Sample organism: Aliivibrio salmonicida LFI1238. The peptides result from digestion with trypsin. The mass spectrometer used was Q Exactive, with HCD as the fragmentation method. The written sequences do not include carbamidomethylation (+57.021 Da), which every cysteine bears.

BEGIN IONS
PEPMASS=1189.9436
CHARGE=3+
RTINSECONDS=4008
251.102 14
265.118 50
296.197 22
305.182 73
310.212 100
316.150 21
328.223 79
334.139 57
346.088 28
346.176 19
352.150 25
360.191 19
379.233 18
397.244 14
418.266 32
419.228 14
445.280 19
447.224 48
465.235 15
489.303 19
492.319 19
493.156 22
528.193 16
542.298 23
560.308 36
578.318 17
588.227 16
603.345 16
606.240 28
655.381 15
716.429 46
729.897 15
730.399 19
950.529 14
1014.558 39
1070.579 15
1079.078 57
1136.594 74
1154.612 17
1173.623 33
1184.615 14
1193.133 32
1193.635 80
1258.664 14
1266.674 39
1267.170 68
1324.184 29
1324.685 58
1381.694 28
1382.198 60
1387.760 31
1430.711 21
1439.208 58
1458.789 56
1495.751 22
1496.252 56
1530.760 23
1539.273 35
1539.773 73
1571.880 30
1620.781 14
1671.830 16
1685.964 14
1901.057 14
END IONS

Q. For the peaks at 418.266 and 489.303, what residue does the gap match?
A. gap=71.037; residue=alanine (A); residue mass=71.037

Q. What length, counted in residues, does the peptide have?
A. It has 32 residues.

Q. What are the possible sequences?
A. ILTYSLDDDFIDEQNTLIATLGREDLNALASK
ID confidence: 99%

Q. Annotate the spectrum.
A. 310.212 -> b3-H2O, 1193.635 -> y22 2+ M+1, 328.223 -> b3, 1136.594 -> y21 2+, 305.182 -> y3, 1539.773 -> y28 2+ M+1, 1267.170 -> y23 2+ M+1, 1382.198 -> y25 2+ M+1, 1324.685 -> y24 2+ M+1, 1439.208 -> y26 2+, 334.139 -> int(TYS-H2O), 1079.078 -> y20 2+, 1496.252 -> y27 2+ M+1, 1458.789 -> y14, 265.118 -> int(TY), 716.429 -> y7, 1014.558 -> y19 2+, 1266.674 -> y23 2+, 560.308 -> b5-H2O, 1539.273 -> y28 2+, 1173.623 -> y11, 1193.133 -> y22 2+, 418.266 -> y4, 1387.760 -> y13, 1571.880 -> y15, 1324.184 -> y24 2+, 346.088 -> int(DDD), 1381.694 -> y25 2+, 352.150 -> int(TYS), 1530.760 -> y28-NH3 2+, 493.156 -> int(DDDF), 1495.751 -> y27 2+, 316.150 -> int(SLD), 730.399 -> y14 2+ M+1, 489.303 -> y5, 578.318 -> b5, 603.345 -> y6, 729.897 -> y14 2+, 465.235 -> int(LTYS), 251.102 -> int(YS), 1184.615 -> y22-NH3 2+, 950.529 -> y18 2+

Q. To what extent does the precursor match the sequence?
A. With a calculated m/z of 1189.9403, the error comes to +2.7 ppm.

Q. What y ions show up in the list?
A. y3, y4, y5, y6, y7, y11, y13, y14, y15, y18, y19, y20, y21, y22, y23, y24, y25, y26, y27 and y28.